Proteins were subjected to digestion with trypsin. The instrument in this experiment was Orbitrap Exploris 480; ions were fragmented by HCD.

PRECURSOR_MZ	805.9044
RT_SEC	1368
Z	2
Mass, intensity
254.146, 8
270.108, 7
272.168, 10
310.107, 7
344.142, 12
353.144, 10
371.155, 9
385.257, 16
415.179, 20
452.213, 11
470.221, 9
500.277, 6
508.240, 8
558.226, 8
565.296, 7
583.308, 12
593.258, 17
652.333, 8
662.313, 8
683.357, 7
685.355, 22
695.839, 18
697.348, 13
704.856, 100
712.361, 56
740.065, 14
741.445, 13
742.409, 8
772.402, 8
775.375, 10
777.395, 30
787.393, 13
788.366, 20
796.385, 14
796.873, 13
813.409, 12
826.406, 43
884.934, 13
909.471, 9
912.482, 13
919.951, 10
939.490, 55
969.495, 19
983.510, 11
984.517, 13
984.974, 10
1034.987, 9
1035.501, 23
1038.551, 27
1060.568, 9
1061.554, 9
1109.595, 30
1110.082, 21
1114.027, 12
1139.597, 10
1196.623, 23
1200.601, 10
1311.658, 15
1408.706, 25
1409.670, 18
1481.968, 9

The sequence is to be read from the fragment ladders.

A precursor at m/z 805.9044 with charge 2+ means a neutral mass of 1609.794 Da.

Reading from the C-terminal end, the y series starts at water plus a proton (19.018):
y2 272.168: +253.150 = a mass that would fit P + R
y3 385.257: +113.089 = L/I
y4 500.277: +115.020 = D
y6 712.361: +212.084 = a mass that would fit D + P
y7 826.406: +114.045 = N
y8 939.490: +113.084 = L/I
y9 1038.551: +99.061 = V
y10 1139.597: +101.046 = T
y11 1196.623: +57.026 = G
y12 1311.658: +115.035 = D
y13 1408.706: +97.048 = P
Delta mass, final y ion to intact peptide (MH+): 202.10 = a mass that would fit A + M, or T + T

That gives {202.10}PDGTVLN{212.084}DL{253.150}; these steps do not settle the rest. L = Leu or Ile.

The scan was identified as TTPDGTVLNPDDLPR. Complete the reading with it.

202.10 Da is TT, whose residues add up to 202.095.
212.084 Da is PD, whose residues add up to 212.080.
253.150 Da is PR, whose residues add up to 253.154.
Total: 1609.795 Da calculated, 1609.794 Da from the precursor.

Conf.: 99%
Assigned peaks: y(2) = 272.168; y(3) = 385.257; y(4) = 500.277; y(6) = 712.361; y(7) = 826.406; y(8) = 939.490; y(9) = 1038.551; y(10) = 1139.597; y(11) = 1196.623; y(12) = 1311.658; y(13) = 1408.706; y(13)^2 = 704.856; b(4) = 415.179; y(13)-18^2 = 695.839; internal-PDG = 270.108; internal-DDL = 344.142; internal-TPDG = 371.155; internal-PDGTV = 470.221; internal-PDGTVL = 583.308